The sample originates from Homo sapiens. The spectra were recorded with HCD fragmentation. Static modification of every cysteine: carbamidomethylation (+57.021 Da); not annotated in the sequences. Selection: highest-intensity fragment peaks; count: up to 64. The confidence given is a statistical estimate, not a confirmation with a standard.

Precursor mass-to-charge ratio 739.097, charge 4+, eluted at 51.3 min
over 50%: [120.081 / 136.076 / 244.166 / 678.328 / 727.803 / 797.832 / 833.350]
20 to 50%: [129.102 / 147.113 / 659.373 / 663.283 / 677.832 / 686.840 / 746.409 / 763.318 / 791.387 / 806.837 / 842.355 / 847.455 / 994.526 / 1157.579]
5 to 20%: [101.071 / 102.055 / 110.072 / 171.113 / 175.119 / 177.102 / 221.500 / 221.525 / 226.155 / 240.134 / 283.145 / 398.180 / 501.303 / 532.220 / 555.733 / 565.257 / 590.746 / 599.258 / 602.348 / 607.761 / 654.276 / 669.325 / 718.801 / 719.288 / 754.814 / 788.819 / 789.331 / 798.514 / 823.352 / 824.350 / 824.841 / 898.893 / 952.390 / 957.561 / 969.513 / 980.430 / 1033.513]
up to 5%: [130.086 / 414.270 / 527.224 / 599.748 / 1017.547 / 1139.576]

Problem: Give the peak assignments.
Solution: 147.113 is y1, 244.166 is y2, 414.270 is y4, 501.303 is y5, 602.348 is y6, 659.373 is y7, 746.409 is y8, 847.455 is y9, 994.526 is y10, 1157.579 is y11, 823.352 is b7, 952.390 is b8, 527.224 is b9++, 555.733 is b10++, 599.258 is b11++, 663.283 is b12++, 727.803 is b13++, 763.318 is b14++, 806.837 is b15++, 842.355 is b16++, 898.893 is b17++, 980.430 is b18++, 129.102 is y1-H2O, 130.086 is y1-NH3, 226.155 is y2-H2O, 1139.576 is y11-H2O, 654.276 is b12-H2O++, 718.801 is b13-H2O++, 719.288 is b13-NH3++, 754.814 is b14-NH3++, 797.832 is b15-H2O++, 833.350 is b16-H2O++, 171.113 is int GL, 101.071 is imm(Q), 102.055 is imm(E), 110.072 is imm(H), 120.081 is imm(F), 136.076 is imm(Y), 824.350 is b7 M+1

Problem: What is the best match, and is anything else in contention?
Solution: STTHHCVETGSQEASAIYFTSGTSGLPK (99%)

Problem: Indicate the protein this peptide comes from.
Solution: Acyl-coenzyme A synthetase ACSM2A, mitochondrial (ACSM2A, Q08AH3), residues 202 to 229; number of other genes with the same peptide: 1.